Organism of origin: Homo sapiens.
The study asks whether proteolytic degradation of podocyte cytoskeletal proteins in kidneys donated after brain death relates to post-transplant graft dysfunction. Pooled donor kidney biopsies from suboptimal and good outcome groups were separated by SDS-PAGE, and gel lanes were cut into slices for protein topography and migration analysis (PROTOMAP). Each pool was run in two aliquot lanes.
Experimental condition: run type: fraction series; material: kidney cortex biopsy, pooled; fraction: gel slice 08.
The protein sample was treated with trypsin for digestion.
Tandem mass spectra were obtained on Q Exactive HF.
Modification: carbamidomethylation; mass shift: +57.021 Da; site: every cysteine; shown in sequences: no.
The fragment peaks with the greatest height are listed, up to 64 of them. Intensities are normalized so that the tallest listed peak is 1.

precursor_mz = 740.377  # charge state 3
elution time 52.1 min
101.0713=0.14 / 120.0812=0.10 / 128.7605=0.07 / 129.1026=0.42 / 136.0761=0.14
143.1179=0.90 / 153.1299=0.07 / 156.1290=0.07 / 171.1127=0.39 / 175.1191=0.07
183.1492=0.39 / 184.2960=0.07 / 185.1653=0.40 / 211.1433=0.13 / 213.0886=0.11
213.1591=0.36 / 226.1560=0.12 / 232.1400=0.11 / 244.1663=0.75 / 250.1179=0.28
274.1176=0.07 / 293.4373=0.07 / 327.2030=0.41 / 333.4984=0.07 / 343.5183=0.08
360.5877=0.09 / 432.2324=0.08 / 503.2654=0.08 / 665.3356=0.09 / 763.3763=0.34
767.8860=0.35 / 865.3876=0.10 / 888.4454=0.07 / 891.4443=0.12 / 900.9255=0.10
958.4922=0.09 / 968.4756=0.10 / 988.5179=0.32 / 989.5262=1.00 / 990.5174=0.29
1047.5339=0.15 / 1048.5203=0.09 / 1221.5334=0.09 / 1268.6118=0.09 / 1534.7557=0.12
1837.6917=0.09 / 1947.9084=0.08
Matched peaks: {"y2": 244.1663, "y4": 432.2324, "y5": 503.2654, "y7": 763.3763, "y8": 891.4443, "y9": 990.5174, "y10": 1047.5339, "y14": 1534.7557, "y14++": 767.8860, "y18++": 968.4756, "b2": 171.1127, "y1-H2O": 129.1026, "y2-H2O": 226.1560, "a2": 143.1179, "int PD": 213.0886, "immonium Q": 101.0713, "immonium F": 120.0812, "immonium Y": 136.0761}
Peptide call: GILGSQEPDFKGVQPYAGMPK
How sure: confident
Alternatives: n/a
Modifications: none
Chemical formula: C100H155N25O30S
From protein: Amino acid transporter heavy chain SLC3A1 (SLC3A1, Q07837)
Taxon: Homo sapiens